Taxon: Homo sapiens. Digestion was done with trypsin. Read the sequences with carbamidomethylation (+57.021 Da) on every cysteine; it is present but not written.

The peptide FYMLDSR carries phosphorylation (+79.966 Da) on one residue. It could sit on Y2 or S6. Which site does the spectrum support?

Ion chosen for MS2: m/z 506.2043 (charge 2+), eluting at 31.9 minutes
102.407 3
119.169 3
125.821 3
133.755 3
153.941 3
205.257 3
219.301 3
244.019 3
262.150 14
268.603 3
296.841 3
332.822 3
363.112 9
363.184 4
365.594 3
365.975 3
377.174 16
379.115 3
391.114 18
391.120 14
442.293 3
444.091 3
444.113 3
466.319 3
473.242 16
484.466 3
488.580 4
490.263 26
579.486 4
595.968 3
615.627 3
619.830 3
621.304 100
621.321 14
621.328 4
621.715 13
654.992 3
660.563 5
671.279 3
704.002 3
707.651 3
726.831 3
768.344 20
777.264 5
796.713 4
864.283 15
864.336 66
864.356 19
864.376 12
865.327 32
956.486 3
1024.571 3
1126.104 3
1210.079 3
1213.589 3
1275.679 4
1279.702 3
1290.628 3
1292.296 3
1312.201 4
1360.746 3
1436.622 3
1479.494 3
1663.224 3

Looking at y3 at 377.174, y4 at 490.263 and y5 at 621.304, the match is with Y2, not with S6. Y2 bears the modification, and the peptide is FY[+79.9663]MLDSR.

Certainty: 0.99
Interpreted peaks: 262.150: y2 | 363.112: a2 | 377.174: y3 | 473.242: y4-NH3 | 490.263: y4 | 621.304: y5 | 864.336: y6